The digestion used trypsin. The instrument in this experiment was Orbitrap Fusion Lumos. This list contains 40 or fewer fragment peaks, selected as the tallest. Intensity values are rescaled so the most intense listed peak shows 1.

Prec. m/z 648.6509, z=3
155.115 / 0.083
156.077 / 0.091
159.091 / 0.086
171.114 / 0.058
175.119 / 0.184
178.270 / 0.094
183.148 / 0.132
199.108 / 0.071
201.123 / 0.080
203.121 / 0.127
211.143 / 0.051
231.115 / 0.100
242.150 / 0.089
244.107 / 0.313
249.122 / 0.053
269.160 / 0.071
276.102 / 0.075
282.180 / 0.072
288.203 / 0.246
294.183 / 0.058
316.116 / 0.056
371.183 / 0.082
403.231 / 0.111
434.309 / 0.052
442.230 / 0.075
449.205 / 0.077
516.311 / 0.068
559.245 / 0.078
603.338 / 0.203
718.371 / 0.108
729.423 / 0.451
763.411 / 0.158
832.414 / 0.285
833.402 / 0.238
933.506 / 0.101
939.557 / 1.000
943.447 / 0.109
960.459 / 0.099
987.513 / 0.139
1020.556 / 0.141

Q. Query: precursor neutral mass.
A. By the relation M = (m/z − 1.00728) × 3, M is 1942.931 Da.

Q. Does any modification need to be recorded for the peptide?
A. None to report.

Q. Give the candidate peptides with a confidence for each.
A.
1) VMFTMLNFQNDSLIDR	near certain

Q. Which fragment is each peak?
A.
832.414,y7
603.338,y5
175.119,y1
203.121,a2
403.231,y3
943.447,y8-NH3
718.371,y6
231.115,b2
960.459,y8
516.311,y4

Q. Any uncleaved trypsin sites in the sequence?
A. There are none.

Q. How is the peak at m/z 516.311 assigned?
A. m/z 516.311: y4, the last 4 residues (LIDR), charge 1+.

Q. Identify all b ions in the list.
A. b2.